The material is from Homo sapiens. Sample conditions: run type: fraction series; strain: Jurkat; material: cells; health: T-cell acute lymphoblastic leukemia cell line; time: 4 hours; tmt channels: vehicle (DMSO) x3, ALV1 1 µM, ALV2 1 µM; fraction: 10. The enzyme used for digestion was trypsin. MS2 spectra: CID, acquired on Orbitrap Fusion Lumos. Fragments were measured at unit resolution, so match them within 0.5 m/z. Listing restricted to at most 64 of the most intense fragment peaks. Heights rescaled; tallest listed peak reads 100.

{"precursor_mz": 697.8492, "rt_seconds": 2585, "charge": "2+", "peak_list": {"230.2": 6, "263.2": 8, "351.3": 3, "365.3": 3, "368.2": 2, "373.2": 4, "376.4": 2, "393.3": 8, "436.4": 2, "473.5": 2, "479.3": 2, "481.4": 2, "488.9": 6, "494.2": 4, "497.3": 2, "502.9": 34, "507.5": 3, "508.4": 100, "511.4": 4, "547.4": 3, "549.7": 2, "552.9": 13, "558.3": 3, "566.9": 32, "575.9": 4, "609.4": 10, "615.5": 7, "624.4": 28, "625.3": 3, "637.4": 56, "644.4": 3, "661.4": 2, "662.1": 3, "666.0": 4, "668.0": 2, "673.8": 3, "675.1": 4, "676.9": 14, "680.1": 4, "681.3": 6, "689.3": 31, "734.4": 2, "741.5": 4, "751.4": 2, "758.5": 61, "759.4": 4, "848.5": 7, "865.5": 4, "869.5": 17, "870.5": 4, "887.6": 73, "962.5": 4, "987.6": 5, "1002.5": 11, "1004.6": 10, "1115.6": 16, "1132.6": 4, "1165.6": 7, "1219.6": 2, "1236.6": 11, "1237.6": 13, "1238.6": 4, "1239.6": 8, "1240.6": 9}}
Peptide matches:
1. (tmt)-YDEPNRQPF (prob. 99%)
Molecular formula: C60[13C]4H92N15[15N]O19
Share of listed intensity explained: 71%
Bond coverage: 7 of 8
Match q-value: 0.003
From protein: Kelch-like protein 7 (KLHL7, Q8IXQ5)
Protein positions: 217-225
Species: Homo sapiens
Order not shown by the fragments: P8-F9
Ion assignments:
263.2: y2
365.3: a1
373.2: y3-H2O
393.3: b1
502.9: b6 2+
508.4: b2
547.4: y4
566.9: b7 2+
609.4: a3
637.4: b3
644.4: y5-NH3
661.4: y5
689.3: precursor-H2O 2+
734.4: b4
741.5: y6-NH3
758.5: y6
759.4: y6 isotope
848.5: b5
869.5: y7-H2O
887.6: y7
987.6: b6-NH3
1002.5: y8
1004.6: b6
1115.6: b7-NH3
1132.6: b7